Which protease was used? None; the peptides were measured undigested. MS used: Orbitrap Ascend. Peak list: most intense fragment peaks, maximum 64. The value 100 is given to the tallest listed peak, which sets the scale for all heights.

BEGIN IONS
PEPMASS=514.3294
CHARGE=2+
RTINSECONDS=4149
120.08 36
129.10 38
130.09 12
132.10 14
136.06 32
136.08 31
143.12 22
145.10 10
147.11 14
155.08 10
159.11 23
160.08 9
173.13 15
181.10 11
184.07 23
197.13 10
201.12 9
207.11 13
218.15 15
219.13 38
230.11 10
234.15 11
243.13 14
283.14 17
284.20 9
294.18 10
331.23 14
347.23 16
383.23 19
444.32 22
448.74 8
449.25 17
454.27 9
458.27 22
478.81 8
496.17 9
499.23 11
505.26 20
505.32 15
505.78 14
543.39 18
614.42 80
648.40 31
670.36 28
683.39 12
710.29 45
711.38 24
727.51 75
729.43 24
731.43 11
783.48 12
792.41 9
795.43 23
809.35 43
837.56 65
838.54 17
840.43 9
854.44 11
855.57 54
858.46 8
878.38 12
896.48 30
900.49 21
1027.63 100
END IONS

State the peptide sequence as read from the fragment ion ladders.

For the precursor at m/z 514.3294 in charge state 2+, the neutral mass is 1026.644 Da.

Series: y; read from: C-terminus; start: water plus a proton (19.018):
y1 147.11: +128.09 = K
y2 218.15: +71.04 = A
y3 331.23: +113.08 = L/I
y4 444.32: +113.09 = L/I
y5 543.39: +99.07 = V
y6 614.42: +71.03 = A
y7 727.51: +113.09 = L/I
y8 855.57: +128.06 = Q
Subtracting the last y ion from MH+: 172.08 = a gap (could be A + T, in either order)

So far the sequence reads (172.08 Da)QLAVLLAK, with masses in place of the unread parts. Mass does not tell L from I, so L stands for either.

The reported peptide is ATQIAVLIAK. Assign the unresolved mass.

AT accounts for the 172.08 gap (calc. 172.085).
Total: 1026.644 Da calculated, 1026.644 Da from the precursor.

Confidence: 0.99
Annotated peaks: {"y1": 147.11, "y2": 218.15, "y3": 331.23, "y4": 444.32, "y5": 543.39, "y6": 614.42, "y7": 727.51, "y8": 855.57, "y9^2": 478.81, "y1-H2O": 129.10, "y1-NH3": 130.09, "y2-NH3": 201.12, "y8-NH3": 838.54, "b2-H2O": 155.08, "b3-H2O": 283.14, "a2": 145.10, "parent-H2O^2": 505.32, "int IAV": 284.20}